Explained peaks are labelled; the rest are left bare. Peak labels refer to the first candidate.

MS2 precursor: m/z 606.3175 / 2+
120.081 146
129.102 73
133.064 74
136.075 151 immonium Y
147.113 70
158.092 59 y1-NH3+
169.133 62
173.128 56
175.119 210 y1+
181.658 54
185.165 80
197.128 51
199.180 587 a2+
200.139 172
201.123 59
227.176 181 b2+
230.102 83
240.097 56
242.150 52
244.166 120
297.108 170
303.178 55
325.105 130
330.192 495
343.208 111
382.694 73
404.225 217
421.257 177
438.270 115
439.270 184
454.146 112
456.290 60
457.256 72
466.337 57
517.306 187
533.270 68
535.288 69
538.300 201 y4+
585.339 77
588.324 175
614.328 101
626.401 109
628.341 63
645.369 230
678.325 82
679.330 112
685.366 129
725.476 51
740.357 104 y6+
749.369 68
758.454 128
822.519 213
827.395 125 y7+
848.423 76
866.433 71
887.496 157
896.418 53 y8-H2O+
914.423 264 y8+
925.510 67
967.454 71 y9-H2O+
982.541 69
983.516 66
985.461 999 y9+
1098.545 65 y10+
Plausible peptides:
1. LIASSSDYLSR - confident
PTMs: none | Molecular formula: C52H86N14O19 | Monoisotopic mass: 1210.6194 Da | Backbone bonds with an ion: 7 of 10 | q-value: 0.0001 | Protein: Uncharacterized protein Rv2568c (Rv2568c, P9WL95) | Location: 185-195 | Taxon: Mycobacterium tuberculosis | Neutral mass: 1210.620 Da

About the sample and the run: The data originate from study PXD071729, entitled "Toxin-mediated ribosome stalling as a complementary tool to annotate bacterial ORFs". The sample material stems from Mycobacterium tuberculosis H37Rv. Digestion: trypsin. The mass spectrometer used for acquisition was Orbitrap Eclipse.